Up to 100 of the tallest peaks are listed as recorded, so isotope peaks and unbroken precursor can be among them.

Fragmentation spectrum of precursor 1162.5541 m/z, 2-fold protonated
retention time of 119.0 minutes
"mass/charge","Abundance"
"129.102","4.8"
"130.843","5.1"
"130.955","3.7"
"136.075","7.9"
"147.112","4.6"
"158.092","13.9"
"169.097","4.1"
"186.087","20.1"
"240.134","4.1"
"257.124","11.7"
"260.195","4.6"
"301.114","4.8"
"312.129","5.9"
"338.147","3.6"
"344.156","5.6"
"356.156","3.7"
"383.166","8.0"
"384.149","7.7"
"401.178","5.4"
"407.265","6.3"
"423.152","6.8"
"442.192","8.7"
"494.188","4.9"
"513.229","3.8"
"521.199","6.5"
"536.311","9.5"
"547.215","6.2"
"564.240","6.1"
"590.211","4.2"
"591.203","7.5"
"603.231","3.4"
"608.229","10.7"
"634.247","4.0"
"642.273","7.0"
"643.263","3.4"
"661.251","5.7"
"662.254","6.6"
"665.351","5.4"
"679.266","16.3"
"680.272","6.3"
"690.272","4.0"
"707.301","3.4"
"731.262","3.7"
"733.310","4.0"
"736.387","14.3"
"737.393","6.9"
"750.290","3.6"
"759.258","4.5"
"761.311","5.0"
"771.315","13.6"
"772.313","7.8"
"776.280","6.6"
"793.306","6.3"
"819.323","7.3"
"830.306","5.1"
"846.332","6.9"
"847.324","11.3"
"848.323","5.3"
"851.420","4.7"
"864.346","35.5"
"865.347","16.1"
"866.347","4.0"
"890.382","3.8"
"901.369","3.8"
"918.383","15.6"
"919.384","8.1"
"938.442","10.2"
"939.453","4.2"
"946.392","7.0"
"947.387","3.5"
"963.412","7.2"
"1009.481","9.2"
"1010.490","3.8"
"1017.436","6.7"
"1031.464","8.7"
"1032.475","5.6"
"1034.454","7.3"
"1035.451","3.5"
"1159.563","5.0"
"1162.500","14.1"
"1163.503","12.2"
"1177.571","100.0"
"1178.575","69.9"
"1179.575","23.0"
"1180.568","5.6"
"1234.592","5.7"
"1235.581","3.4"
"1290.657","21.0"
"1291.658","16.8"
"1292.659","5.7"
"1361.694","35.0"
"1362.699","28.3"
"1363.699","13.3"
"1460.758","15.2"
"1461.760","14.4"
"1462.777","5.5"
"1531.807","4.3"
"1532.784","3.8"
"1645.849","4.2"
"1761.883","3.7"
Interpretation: [Carbamidomethyl]-GAASGYDNAVALPAASDAEEFLK
How sure: 0.55
Close rivals: another sequence or form 0.45
Fragment annotation:
| m/z | ion |
|---|---|
| 129.102 | y1-H2O |
| 136.075 | immonium Y |
| 147.112 | y1 |
| 158.092 | a2 |
| 169.097 | int PA |
| 186.087 | b2 |
| 240.134 | int PAA |
| 257.124 | b3 |
| 260.195 | y2 |
| 301.114 | int DNA |
| 344.156 | b4 |
| 383.166 | b5-H2O |
| 401.178 | b5 |
| 407.265 | y3 |
| 423.152 | int SGYD |
| 442.192 | int PAASD |
| 513.229 | int PAASDA |
| 536.311 | y4 |
| 564.240 | b6 |
| 661.251 | b7-H2O |
| 665.351 | y5 |
| 679.266 | b7 |
| 680.272 | b7 M+1 |
| 736.387 | y6 |
| 737.393 | y6 M+1 |
| 776.280 | b8-NH3 |
| 793.306 | b8 |
| 846.332 | b9-H2O |
| 847.324 | b9-NH3 |
| 848.323 | b9-NH3 M+1 |
| 851.420 | y7 |
| 864.346 | b9 |
| 865.347 | b9 M+1 |
| 866.347 | b9 M+2 |
| 938.442 | y8 |
| 939.453 | y8 M+1 |
| 946.392 | b10-NH3 |
| 963.412 | b10 |
| 1009.481 | y9 |
| 1010.490 | y9 M+1 |
| 1034.454 | b11 |
| 1035.451 | b11 M+1 |
| 1159.563 | y11-H2O |
| 1177.571 | y11 |
| 1178.575 | y11 M+1 |
| 1179.575 | y11 M+2 |
| 1180.568 | y11 M+3 |
| 1290.657 | y12 |
| 1291.658 | y12 M+1 |
| 1292.659 | y12 M+2 |
| 1361.694 | y13 |
| 1362.699 | y13 M+1 |
| 1363.699 | y13 M+2 |
| 1460.758 | y14 |
| 1461.760 | y14 M+1 |
| 1531.807 | y15 |
| 1645.849 | y16 |

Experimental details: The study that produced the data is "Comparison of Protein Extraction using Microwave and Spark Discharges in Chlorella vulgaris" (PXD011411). The sample under study is from Chlorella vulgaris. Sample conditions: material: whole cells; treatment: spark discharge; extract: pellet; time: directly processed. Protease: trypsin. Fragmentation by HCD; spectra measured on Q Exactive.